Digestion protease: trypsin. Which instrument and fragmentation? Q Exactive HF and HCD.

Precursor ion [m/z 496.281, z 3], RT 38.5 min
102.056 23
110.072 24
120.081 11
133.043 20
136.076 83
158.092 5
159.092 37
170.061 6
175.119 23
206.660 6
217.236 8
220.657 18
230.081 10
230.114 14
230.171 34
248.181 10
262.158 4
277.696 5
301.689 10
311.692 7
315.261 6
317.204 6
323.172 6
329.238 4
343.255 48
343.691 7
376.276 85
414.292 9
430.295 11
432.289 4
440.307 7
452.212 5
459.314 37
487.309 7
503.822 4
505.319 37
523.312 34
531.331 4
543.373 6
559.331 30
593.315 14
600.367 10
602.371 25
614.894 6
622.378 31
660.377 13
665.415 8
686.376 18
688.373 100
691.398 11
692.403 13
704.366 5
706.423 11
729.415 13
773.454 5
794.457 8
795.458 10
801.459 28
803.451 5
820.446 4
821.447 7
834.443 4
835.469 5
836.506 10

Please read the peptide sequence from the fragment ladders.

Precursor m/z 496.281 at 3+ works out to 1485.821 Da neutral mass.

Here is the y series, read from the C-terminus and starting from water plus a proton (19.018):
y1 376.276: +357.258 = K(+229.16)
y2 523.312: +147.036 = M(+15.99)
y3 686.376: +163.064 = Y
Step from the final y ion to the whole peptide (MH+): 800.45 = an open gap

Reading the b ions from the N-terminus, with a proton (1.007) as the start:
b1 317.204: +316.197 = S with the terminal +229.16
b3 559.331: +242.127 = tentatively E + L/I, order unknown
b4 688.373: +129.042 = E
b5 801.459: +113.086 = L/I
From the final b ion to the full peptide (MH+, water subtracted): 667.36 = an open gap

That gives [TMT6plex]-S{242.127}ELYM[Oxidation]K[TMT6plex]; these steps do not settle the rest. I and L are not distinguished.

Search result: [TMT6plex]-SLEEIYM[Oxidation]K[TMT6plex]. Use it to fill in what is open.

LE accounts for the 242.127 gap (calc. 242.127).
The whole peptide comes to 1485.815 Da, against 1485.821 measured.

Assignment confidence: 0.99
Explained peaks: Imm-E at 102.056; Imm-Y at 136.076; intact tag at 230.171; y2++ at 262.158; y3-CH4SO++ at 311.692; b1 at 317.204; y3++ at 343.691; y1 at 376.276; y2-CH4SO at 459.314; y2 at 523.312; a3 at 531.331; b3 at 559.331; y3-CH4SO at 622.378; a4 at 660.377; y3 at 686.376; b4 at 688.373; b5 at 801.459